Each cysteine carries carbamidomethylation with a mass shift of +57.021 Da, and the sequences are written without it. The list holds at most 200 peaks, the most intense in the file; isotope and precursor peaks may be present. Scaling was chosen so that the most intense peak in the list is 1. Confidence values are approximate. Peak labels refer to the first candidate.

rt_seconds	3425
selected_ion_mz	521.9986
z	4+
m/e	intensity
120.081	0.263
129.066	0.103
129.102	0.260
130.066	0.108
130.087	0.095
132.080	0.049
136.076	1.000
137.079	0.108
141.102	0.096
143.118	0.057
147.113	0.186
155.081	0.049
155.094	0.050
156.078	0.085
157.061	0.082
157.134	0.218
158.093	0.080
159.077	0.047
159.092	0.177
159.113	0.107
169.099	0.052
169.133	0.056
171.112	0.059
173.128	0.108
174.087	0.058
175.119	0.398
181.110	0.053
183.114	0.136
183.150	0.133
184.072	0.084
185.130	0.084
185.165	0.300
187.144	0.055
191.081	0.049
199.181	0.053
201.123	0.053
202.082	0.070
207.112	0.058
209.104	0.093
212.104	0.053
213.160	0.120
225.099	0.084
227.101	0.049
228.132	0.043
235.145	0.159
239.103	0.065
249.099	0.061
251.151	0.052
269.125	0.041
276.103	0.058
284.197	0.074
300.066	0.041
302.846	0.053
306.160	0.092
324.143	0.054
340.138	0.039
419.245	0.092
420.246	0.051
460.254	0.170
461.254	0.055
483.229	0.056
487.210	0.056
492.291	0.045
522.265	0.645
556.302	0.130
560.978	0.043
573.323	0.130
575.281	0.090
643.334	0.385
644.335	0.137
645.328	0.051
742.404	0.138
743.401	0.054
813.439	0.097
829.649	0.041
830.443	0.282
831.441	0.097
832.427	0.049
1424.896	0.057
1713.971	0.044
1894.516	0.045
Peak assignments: 175.119 (y1 +R) | 306.160 (y2 +M) | 419.245 (y3 +L) | 556.302 (y4 +H) | 643.334 (y5 +S) | 742.404 (y6 +V) | 813.439 (y7 +A) | 202.082 (b2 +NS) | 158.093 (y1-NH3) | 184.072 (b2-H2O) | 174.087 (a2) | 487.210 (internal-YWH) | 136.076 (imm(Y)) | 159.092 (imm(W)) | 137.079 (imm(Y) 13C) | 420.246 (y3 13C) | 644.335 (y5 13C) | 743.401 (y6 13C)
Suggested sequence: NSVYWHQDNQAVSHLMR, probability 99%
Theoretical neutral mass: 2083.9646 Da; Precursor mass error: +0.3 ppm; Cleavages seen: 8 of 16; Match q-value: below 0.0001; Protein match: Glutamyl-tRNA reductase (hemA, B4EVR6); Taxon: Proteus mirabilis

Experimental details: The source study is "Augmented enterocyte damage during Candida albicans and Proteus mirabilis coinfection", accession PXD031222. The study covers Candida albicans and Proteus mirabilis HI4320. Sample details: strain: HI4320; medium: KBM cell culture medium; treatment: none (unconditioned medium); time: 5 h. Digestion of the proteins employed trypsin. Instrument for these spectra: Q Exactive HF.